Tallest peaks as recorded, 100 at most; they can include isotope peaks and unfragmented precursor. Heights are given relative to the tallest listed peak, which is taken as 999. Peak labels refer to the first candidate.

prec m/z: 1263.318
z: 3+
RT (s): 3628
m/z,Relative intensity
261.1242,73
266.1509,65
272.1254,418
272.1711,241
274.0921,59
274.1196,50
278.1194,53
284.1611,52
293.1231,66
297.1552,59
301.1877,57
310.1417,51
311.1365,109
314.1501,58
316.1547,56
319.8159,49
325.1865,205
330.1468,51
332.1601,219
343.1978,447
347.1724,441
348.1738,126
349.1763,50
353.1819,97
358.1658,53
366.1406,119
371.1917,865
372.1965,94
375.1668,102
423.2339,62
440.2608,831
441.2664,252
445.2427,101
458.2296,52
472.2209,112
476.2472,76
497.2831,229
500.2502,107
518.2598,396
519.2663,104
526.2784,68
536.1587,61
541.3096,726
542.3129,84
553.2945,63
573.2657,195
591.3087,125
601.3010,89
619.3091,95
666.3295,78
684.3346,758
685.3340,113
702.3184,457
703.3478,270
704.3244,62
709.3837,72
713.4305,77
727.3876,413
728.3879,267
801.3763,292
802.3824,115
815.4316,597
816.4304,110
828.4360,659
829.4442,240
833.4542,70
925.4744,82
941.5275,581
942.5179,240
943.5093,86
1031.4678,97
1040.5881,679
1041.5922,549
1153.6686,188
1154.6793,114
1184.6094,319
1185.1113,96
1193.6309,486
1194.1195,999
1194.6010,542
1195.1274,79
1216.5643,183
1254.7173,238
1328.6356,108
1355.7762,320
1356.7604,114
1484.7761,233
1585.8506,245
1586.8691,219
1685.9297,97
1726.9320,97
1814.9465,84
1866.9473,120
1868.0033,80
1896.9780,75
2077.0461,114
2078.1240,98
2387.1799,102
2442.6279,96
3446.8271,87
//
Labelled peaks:
272.1711  y2 +PR
440.2608  y4 +PA
541.3096  y5 +T
727.3876  y6 +W
828.4360  y7 +T
941.5275  y8 +I
1040.5881  y9 +V
1153.6686  y10 +I
1254.7173  y11 +T
1355.7762  y12 +T
1585.8506  y14 +TE
272.1254  b3 +[Acetyl]-ATG
371.1917  b4 +V
518.2598  b5 +F
619.3091  b6 +T
423.2339  y4-NH3
709.3837  y6-H2O
353.1819  b4-H2O
500.2502  b5-H2O
601.3010  b6-H2O
815.4316  b8-H2O
343.1978  a4
261.1242  internal-PY
266.1509  internal-PAP
375.1668  internal-PYN
472.2209  internal-PPYN
573.2657  internal-PPYNT
704.3244  internal-PYNTEV
372.1965  b4 isotope
441.2664  y4 isotope
519.2663  b5 isotope
542.3129  y5 isotope
728.3879  y6 isotope
816.4304  b8-H2O isotope
829.4442  y7 isotope
1041.5922  y9 isotope
1154.6793  y10 isotope
Match: [Acetyl]-ATGVFTTLQPGSSIPPYNTEVTETTIVITWTPAPR, probability 99%
Modified residues: acetylation on the N-terminus; Formula: C172H267N41O55; Monoisotopic mass: 3786.9356 Da; Share of listed intensity explained: 52%; Backbone bonds with an ion: 15 of 34; Species: Homo sapiens

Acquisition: Material from Homo sapiens was analysed. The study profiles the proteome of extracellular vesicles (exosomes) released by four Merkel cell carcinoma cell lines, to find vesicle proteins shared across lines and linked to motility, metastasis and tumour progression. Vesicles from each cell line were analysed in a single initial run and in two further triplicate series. Experimental condition: health: Merkel cell carcinoma; material: extracellular vesicles (exosomes) from cell culture; strain: MCC13. Digested with trypsin. Note that fragmentation was by HCD.